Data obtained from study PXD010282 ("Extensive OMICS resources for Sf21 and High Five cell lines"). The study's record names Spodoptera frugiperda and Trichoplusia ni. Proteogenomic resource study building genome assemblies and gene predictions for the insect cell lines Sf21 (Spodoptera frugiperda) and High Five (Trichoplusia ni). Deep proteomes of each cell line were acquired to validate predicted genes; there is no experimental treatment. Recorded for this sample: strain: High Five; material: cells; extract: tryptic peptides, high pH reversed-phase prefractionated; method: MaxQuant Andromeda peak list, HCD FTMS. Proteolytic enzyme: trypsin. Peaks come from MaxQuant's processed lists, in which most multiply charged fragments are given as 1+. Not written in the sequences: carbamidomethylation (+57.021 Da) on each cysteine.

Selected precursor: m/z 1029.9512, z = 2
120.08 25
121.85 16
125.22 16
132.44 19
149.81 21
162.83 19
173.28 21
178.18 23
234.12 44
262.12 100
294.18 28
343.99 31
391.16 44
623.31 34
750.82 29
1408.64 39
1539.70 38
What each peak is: 294.18 (y2); 623.31 (y5); 1539.70 (y13); 262.12 (b2); 391.16 (b3); 234.12 (a2); 120.08 (immonium F)
Putative peptide: NFEEMTAQEQVEEEAFK, fairly confident, 90%
Mods: none | Mass error: -0.5 ppm | Intensity explained: 57% | Bond coverage: 5 of 16 | Source protein: Serine/threonine-protein kinase RIO1 (LOC113497136, A0A7E5VVH7) | Protein positions: 378-394 | Taxon: Trichoplusia ni